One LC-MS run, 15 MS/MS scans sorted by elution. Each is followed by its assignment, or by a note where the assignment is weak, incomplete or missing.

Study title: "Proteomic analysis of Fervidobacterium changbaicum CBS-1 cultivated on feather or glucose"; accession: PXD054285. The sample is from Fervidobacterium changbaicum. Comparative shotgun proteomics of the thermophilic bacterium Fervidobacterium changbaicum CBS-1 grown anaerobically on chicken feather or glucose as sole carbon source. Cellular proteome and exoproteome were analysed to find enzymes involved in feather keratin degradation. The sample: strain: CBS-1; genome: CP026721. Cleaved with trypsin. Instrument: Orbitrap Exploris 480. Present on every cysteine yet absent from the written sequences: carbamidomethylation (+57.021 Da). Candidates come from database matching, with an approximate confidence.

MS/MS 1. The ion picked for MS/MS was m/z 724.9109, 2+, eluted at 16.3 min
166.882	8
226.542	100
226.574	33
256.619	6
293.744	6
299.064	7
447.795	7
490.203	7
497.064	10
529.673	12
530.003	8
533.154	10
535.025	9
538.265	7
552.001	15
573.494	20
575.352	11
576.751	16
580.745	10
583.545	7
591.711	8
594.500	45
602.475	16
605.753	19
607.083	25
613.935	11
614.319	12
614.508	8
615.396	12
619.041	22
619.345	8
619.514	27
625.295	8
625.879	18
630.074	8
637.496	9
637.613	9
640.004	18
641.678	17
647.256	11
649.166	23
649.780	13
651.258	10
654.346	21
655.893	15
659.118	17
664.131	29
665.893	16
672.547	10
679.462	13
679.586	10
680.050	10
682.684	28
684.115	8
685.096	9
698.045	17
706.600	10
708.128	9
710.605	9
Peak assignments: none
First choice: no confident match
Observed mass: 1447.807 Da

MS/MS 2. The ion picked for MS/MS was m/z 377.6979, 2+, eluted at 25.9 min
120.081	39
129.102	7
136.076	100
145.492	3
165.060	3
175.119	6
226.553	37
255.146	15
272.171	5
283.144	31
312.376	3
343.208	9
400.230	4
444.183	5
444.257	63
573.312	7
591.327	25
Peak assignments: none
First choice: unknown
Observed mass: 753.381 Da

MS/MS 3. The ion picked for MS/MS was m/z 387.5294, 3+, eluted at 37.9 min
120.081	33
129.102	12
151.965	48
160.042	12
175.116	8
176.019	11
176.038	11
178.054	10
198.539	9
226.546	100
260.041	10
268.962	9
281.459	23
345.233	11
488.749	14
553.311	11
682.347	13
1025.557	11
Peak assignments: {"y1 +R": 175.116, "y4 +SYK": 553.311, "y5 +E": 682.347, "y7++ +FF": 488.749, "F immonium": 120.081}
First choice: SPFFESYKR
Posterior probability: 95%
Close rivals: none found
Modified residues: none
Bond coverage: 4 of 8
Observed mass: 1159.566 Da

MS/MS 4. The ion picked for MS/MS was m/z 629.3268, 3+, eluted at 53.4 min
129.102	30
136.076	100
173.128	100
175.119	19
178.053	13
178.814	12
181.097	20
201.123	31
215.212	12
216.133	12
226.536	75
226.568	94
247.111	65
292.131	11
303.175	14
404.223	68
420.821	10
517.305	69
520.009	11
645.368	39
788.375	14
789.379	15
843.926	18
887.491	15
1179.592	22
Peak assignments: none
First choice: none found
Observed mass: 1884.959 Da

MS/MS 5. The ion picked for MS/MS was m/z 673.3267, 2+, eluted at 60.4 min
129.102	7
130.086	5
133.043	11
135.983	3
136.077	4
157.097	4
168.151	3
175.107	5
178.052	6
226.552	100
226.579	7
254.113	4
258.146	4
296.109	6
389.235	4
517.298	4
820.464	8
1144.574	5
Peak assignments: {"y3 +IEK": 389.235, "y5 +GA": 517.298, "y8 +FGV": 820.464, "y1-H2O": 129.102, "y1-NH3": 130.086, "y2-H2O": 258.146, "a2": 175.107, "C(cam) immonium": 133.043, "Y immonium": 136.077}
First choice: TTCYFGVGAIEK
Posterior probability: 90%
Close rivals: none found
Modified residues: only the fixed ones
Bond coverage: 3 of 11
Observed mass: 1344.639 Da

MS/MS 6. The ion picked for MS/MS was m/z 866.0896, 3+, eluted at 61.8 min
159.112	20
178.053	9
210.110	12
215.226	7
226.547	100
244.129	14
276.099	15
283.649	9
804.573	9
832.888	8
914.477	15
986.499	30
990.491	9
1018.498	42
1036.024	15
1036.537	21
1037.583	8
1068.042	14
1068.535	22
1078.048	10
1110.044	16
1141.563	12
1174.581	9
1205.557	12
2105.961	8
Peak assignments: {"y19++": 1018.498, "y20++ +V": 1068.042, "y21++ +M[Oxidation]": 1141.563, "y23++ +GA": 1205.557, "b3 +SVG": 244.129, "y19-CH4SO++": 986.499, "b21-NH3": 2105.961, "a2": 159.112, "int(GAM[Oxidation])": 276.099, "y20++ M+1": 1068.535}
First choice: SVGAM[Oxidation]VGSGGIVAITEDRCM[Oxidation]VEVAR
Posterior probability: 60%
Close rivals: none found
Observed mass: 2595.247 Da

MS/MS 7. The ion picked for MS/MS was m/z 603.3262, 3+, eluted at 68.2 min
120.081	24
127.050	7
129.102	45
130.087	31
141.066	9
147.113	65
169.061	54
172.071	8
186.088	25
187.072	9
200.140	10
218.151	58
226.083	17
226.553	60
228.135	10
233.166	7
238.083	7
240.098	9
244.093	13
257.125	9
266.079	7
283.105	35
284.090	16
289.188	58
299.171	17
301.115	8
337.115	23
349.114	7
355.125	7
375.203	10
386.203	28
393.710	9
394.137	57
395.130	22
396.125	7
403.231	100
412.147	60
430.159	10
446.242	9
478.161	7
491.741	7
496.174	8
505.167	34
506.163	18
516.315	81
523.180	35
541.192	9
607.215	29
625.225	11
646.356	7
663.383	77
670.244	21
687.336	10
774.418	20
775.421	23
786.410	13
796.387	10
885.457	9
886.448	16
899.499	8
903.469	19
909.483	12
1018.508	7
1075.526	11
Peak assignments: {"y1 +K": 147.113, "y6": 796.387, "y7 +I": 909.483, "b6": 687.336, "b7 +V": 786.410, "b7++": 393.710, "b8 +I": 899.499, "y1-H2O": 129.102, "y1-NH3": 130.087, "y7-H2O++": 446.242, "F immonium": 120.081}
First choice: KRGESEVIIEEFMIK
Posterior probability: 90%
Close rivals: none found
Modified residues: none
Bond coverage: 5 of 14
Observed mass: 1806.957 Da

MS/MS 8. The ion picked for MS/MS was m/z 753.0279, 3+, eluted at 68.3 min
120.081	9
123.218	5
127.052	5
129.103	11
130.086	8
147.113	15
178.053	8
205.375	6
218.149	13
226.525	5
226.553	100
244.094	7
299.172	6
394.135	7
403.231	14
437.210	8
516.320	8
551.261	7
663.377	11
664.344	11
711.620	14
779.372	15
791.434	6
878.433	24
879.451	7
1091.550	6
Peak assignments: none
First choice: unknown
Observed mass: 2256.062 Da

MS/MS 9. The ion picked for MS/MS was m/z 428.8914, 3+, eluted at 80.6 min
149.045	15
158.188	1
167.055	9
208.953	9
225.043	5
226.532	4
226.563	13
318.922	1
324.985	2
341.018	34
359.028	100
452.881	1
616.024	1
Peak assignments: none
First choice: no peptide assigned
Observed mass: 1283.652 Da

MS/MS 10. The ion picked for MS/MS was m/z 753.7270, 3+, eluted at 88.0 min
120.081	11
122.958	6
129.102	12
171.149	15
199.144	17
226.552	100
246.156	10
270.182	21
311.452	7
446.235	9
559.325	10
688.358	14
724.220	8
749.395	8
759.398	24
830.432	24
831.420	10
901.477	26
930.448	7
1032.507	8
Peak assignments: {"y2 +AR": 246.156, "y4 +AE": 446.235, "y5 +I": 559.325, "y6 +E": 688.358, "y7 +A": 759.398, "y8 +A": 830.432, "y9 +A": 901.477, "y10 +M": 1032.507, "b2 +VV": 199.144, "b3 +A": 270.182, "a2": 171.149}
First choice: VVAVIGEIASSNSMAAAEIAEAR
Posterior probability: 90%
Close rivals: none found
Modified residues: none
Bond coverage: 10 of 22
Species: Fervidobacterium changbaicum
Observed mass: 2258.159 Da

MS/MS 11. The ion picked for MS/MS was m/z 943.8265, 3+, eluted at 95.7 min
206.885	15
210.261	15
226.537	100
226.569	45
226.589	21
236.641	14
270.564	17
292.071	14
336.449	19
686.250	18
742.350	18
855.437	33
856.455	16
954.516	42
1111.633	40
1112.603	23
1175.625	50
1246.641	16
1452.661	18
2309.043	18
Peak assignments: {"y11": 1175.625, "y12 +A": 1246.641, "b7": 742.350, "b8 +L": 855.437, "b9 +V": 954.516, "y11-CH4SO": 1111.633}
First choice: HGYADVVLVGGTEATIAPLPIAGFASM[Oxidation]R
Posterior probability: 60%
Close rivals: none found
Observed mass: 2828.458 Da

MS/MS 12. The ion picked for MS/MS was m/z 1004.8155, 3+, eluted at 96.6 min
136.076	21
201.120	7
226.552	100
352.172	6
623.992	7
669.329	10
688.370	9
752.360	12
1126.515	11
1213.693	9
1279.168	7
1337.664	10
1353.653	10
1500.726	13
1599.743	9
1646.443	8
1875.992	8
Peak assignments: {"y6": 752.360, "b12": 1337.664, "b12++": 669.329, "b13 +Y": 1500.726, "y6-CH4SO": 688.370, "Y immonium": 136.076}
First choice: NLVEIMASHENVYVATVSTSDPVDFM[Oxidation]K
Posterior probability: 60%
Close rivals: none found
Observed mass: 3011.425 Da

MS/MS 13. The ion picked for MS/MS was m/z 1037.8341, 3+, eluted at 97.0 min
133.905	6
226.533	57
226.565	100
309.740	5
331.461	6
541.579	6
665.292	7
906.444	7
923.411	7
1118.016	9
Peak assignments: {"y6": 665.292, "y9 +AGI": 906.444, "y18++": 923.411}
First choice: YTTASQLIFQIGSNEGHNMIAGIDNMSAK
Posterior probability: 60%
Close rivals: none found
Observed mass: 3110.480 Da

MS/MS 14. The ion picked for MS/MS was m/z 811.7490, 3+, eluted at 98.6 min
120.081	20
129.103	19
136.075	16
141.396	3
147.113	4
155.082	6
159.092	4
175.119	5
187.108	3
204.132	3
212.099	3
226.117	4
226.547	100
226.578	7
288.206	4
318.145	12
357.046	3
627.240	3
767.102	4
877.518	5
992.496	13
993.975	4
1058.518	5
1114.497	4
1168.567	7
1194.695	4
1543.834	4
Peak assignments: none
First choice: no peptide assigned
Observed mass: 2432.225 Da

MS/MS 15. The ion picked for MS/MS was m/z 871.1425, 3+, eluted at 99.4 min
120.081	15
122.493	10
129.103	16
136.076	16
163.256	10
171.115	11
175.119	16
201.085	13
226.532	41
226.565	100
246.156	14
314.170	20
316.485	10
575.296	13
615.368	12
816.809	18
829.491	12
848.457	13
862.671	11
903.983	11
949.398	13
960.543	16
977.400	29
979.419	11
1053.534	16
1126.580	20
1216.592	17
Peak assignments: {"y1 +R": 175.119, "y5": 615.368, "y7 +TI": 829.491, "y8 +M": 960.543, "b12": 1126.580, "Y immonium": 136.076}
First choice: VVHVNATAYGGGVAELLMTIVPLMR
Posterior probability: 60%
Close rivals: none found
Observed mass: 2610.406 Da